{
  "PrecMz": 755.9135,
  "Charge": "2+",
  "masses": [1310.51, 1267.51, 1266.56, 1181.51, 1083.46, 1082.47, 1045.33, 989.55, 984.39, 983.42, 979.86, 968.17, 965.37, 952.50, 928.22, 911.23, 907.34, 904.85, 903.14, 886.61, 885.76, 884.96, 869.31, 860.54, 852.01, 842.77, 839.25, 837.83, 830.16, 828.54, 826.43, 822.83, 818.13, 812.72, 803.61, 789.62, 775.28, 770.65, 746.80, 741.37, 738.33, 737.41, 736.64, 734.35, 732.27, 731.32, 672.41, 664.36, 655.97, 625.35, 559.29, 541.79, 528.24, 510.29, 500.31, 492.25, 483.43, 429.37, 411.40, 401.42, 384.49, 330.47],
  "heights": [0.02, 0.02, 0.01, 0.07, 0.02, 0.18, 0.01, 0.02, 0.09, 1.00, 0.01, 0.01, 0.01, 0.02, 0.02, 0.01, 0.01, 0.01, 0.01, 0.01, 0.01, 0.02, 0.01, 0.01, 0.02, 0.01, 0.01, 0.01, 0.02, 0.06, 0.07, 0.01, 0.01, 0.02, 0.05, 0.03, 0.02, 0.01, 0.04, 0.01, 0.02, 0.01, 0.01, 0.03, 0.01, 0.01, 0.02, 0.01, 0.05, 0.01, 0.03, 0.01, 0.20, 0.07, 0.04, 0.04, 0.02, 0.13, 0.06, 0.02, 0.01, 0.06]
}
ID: SLEVVPDVIDSLPK 90%
Elemental formula: C68H115N15O23
Matched intensity: 68%
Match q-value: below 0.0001
Neutral mass: 1509.812 Da
Stretches of unproven order: S1-L2, P6-I9, D10-L12, P13-K14
Fragment annotation: 983.42 -> y9+, 528.24 -> b5+, 1082.47 -> y10+, 429.37 -> b4+, 984.39 -> y9+ isotope, 510.29 -> b5-H2O+, 1181.51 -> y11+, 655.97 -> y12++, 500.31 -> a5+, 492.25 -> y9++, 746.80 -> parent-H2O++, 559.29 -> y5+, 1267.51 -> b12+, 1083.46 -> y10+ isotope

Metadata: The sample analysed here came from Bemisia tabaci. Conditions of this sample: material: whole adult insects; medium: cotton seedlings. The protease used was trypsin. The mass spectrometer was LTQ Orbitrap Velos. Fragment masses are of low resolution, good to about 0.5 m/z.